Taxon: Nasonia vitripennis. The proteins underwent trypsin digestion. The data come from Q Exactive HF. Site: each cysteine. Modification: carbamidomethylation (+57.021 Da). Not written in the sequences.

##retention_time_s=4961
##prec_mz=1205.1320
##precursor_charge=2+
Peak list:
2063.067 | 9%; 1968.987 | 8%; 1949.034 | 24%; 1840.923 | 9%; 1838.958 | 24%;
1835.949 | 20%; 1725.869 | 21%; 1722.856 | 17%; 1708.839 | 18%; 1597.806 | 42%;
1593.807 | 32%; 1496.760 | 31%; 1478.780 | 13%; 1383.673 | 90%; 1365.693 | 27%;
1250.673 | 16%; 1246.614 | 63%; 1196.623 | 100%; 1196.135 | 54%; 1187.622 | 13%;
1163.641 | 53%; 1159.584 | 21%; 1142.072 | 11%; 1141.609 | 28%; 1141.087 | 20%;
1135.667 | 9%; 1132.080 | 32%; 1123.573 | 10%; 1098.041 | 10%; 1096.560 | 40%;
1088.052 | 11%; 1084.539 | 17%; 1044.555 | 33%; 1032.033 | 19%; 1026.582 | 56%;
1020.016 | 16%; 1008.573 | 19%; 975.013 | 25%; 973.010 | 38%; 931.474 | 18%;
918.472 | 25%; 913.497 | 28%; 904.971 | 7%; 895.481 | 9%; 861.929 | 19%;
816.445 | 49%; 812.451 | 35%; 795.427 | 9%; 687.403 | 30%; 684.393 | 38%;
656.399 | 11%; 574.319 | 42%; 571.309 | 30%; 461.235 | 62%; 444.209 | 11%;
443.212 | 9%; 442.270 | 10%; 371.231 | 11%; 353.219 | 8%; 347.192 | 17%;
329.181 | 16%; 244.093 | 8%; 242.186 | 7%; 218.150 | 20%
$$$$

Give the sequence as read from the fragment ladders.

Converting the precursor at m/z 1205.1320 (2+) to neutral mass gives 2408.249 Da.

The y ions, taken from the C-terminus, build up from water plus a proton (19.018):
y2 218.150: +199.132 = maybe A + K; order not shown
y3 347.192: +129.042 = E
y4 461.235: +114.043 = N
y5 574.319: +113.084 = L/I
y6 687.403: +113.084 = L/I
y7 816.445: +129.042 = E
y8 931.474: +115.029 = D
y9 1044.555: +113.081 = L/I
y10 1159.584: +115.029 = D
y11 1246.614: +87.030 = S
y12 1383.673: +137.059 = H
y13 1496.760: +113.087 = L/I
y14 1597.806: +101.046 = T
y15 1725.869: +128.063 = Q
y16 1838.958: +113.089 = L/I
Mass difference, last y ion to MH+: 570.30 = an unresolved gap

b series | from N-terminus | start H+ (1.007):
b2 242.186: +241.179 = maybe K + L/I; order not shown
b3 371.231: +129.045 = E
b4 442.270: +71.039 = A
b5 571.309: +129.039 = E
b6 684.393: +113.084 = L/I
b7 812.451: +128.058 = Q
b8 913.497: +101.046 = T
b9 1026.582: +113.085 = L/I
b10 1163.641: +137.059 = H
b11 1250.673: +87.032 = S
b12 1365.693: +115.020 = D
b13 1478.780: +113.087 = L/I
b14 1593.807: +115.027 = D
b15 1722.856: +129.049 = E
b16 1835.949: +113.093 = L/I
b17 1949.034: +113.085 = L/I
b18 2063.067: +114.033 = N
MH+ - H2O - last b ion: 328.18 = an unresolved gap

So far the sequence reads <gap 241.179>EAELQTLHSDLDELLNE<gap 199.132>, with masses in place of the unread parts. L stands for leucine or isoleucine, which have the same mass.

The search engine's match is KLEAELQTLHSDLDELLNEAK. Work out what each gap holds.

241.179: KL, 241.179 by calculation
199.132: AK, 199.132 by calculation
Total: 2408.243 Da calculated, 2408.249 Da from the precursor.

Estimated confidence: confident
Peak labels: y2 at 218.150, b2 at 242.186, int. NE at 244.093, y3-18 at 329.181, y3 at 347.192, b3-18 at 353.219, b3 at 371.231, b4 at 442.270, int. LEAE at 443.212, y4-17 at 444.209, y4 at 461.235, b5 at 571.309, y5 at 574.319, a6 at 656.399, b6 at 684.393, y6 at 687.403, b7-17 at 795.427, b7 at 812.451, y7 at 816.445, b15^2+ at 861.929, b8-18 at 895.481, b8 at 913.497, b16^2+ at 918.472, y8 at 931.474, b17^2+ at 975.013, b9-18 at 1008.573, y18^2+ at 1020.016, b9 at 1026.582, b18^2+ at 1032.033, y9 at 1044.555, y19^2+ at 1084.539, b19-17^2+ at 1088.052, b19^2+ at 1096.560, b20^2+ at 1132.080, y20^2+ at 1141.087, y10 at 1159.584, b10 at 1163.641, parent-17^2+ at 1196.623, y11 at 1246.614, b11 at 1250.673, b12 at 1365.693, y12 at 1383.673, b13 at 1478.780, y13 at 1496.760, b14 at 1593.807, y14 at 1597.806, y15-17 at 1708.839, b15 at 1722.856, y15 at 1725.869, b16 at 1835.949, y16 at 1838.958, b17 at 1949.034, b18 at 2063.067